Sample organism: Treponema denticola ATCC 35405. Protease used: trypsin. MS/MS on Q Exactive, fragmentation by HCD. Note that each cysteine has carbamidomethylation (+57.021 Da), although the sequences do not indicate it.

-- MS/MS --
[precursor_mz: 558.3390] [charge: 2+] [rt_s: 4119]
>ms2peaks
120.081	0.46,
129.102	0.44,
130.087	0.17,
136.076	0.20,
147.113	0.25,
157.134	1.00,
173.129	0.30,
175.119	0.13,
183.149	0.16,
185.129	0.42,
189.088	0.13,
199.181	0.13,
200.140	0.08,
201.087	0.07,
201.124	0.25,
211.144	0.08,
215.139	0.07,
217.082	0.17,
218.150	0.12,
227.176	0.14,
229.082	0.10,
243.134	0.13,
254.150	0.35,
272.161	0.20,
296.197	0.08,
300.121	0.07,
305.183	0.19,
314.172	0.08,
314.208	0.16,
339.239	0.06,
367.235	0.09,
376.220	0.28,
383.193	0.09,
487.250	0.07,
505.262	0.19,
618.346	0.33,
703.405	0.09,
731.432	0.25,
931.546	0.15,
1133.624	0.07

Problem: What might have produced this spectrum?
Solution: ALSLILEASAK (confident)

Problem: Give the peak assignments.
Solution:
| m/z | ion |
|---|---|
| 129.102 | y1-18 |
| 130.087 | y1-17 |
| 147.113 | y1 |
| 157.134 | a2 |
| 185.129 | b2 |
| 199.181 | int(LI-28) |
| 200.140 | y2-18 |
| 201.087 | int(EA) |
| 201.124 | y2-17 |
| 215.139 | int(LE-28) |
| 218.150 | y2 |
| 227.176 | int(LI) |
| 243.134 | int(LE) |
| 254.150 | b3-18 |
| 272.161 | b3 |
| 296.197 | int(LSL-18) |
| 305.183 | y3 |
| 314.172 | int(LEA) |
| 314.208 | int(LSL) |
| 367.235 | b4-18 |
| 376.220 | y4 |
| 487.250 | y5-18 |
| 505.262 | y5 |
| 618.346 | y6 |
| 731.432 | y7 |
| 931.546 | y9 |

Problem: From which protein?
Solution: DUF4139 domain-containing protein (TDE_2671, Q73JA4), residues 171 to 181.

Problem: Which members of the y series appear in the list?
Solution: y1, y2, y3, y4, y5, y6, y7 and y9.

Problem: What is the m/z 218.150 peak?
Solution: The annotation at m/z 218.150 is y2, which stands for the last 2 residues (AK), charge 1+.